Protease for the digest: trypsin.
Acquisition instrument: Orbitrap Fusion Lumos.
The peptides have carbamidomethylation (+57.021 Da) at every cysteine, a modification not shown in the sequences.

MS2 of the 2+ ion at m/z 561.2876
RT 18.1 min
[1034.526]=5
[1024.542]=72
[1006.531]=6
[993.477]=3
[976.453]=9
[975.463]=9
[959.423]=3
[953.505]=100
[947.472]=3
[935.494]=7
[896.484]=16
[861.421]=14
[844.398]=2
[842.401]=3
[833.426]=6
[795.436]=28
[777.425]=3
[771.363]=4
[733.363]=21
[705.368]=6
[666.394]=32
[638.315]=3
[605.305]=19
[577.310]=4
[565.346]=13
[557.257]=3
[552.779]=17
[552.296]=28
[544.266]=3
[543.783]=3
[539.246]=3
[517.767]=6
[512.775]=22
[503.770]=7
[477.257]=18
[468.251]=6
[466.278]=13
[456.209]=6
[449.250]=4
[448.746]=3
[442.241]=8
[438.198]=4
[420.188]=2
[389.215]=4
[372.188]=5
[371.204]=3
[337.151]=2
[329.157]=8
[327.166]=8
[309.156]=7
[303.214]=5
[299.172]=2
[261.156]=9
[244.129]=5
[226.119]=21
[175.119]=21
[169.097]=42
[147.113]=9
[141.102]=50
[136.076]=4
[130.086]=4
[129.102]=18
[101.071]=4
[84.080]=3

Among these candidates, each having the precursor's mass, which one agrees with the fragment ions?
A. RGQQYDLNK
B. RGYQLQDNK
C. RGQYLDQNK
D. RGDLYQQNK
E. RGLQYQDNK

Choice D (RGDLYQQNK). Matched b and y fragment ions: 4 for A, 4 for B, 6 for C, 9 for D and 4 for E.

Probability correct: 99%
Peak annotations:
imm(K-17) 84.080
imm(Q) 101.071
y(1)-18 129.102
y(1)-17 130.086
imm(Y) 136.076
y(1) 147.113
y(2)-17 244.129
y(2) 261.156
b(3) 329.157
y(3)-18 371.204
y(3)-17 372.188
y(3) 389.215
b(4) 442.241
p-17^2 552.779
a(5) 577.310
b(5) 605.305
a(6) 705.368
b(6) 733.363
a(7) 833.426
b(7)-17 844.398
b(7) 861.421
a(8) 947.472
b(8) 975.463